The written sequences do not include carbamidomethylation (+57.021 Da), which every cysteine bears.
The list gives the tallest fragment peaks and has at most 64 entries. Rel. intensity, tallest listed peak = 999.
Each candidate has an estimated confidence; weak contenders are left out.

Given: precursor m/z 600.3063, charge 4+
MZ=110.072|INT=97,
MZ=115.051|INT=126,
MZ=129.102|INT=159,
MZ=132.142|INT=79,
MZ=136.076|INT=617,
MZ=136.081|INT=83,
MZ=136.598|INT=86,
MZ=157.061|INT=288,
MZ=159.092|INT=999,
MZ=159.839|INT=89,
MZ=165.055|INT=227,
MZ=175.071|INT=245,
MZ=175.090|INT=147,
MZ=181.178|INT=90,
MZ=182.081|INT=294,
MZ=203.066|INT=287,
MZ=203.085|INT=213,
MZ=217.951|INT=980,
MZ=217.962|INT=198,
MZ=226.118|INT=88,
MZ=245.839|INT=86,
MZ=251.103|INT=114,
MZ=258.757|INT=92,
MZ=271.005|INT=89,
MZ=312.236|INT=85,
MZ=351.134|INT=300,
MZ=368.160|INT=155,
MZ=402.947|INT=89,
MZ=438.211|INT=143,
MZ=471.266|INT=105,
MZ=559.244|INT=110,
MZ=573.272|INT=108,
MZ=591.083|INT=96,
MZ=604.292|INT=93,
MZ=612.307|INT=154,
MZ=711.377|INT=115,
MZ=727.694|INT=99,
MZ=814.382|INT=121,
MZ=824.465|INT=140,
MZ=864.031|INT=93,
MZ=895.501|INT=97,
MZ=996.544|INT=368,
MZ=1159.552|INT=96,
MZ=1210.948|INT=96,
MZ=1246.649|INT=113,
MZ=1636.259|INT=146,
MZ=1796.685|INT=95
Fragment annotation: 612.307 is y5, 711.377 is y6 +V, 824.465 is y7 +L, 895.501 is y8 +A, 996.544 is y9 +T, 203.066 is b2 +SD, 559.244 is b6, 129.102 is y1-H2O, 175.071 is a2, 110.072 is immonium H, 136.076 is immonium Y
Likeliest peptide: SDGGKNPQAGLDYVTALVNDHVK
Confidence in the match: 90%
Mods: none
Calculated monoisotopic mass: 2397.1925 Da
Precursor mass error: +1.5 ppm
Matched intensity: 27%
Bond coverage: 7 of 22
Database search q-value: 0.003
Measured neutral mass: 2397.196 Da
Order taken from the database: S1-D2, G3-N6, P7-V14, N19-K23

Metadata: Digestion enzyme: trypsin. MS instrument: Q Exactive | fragmentation: HCD.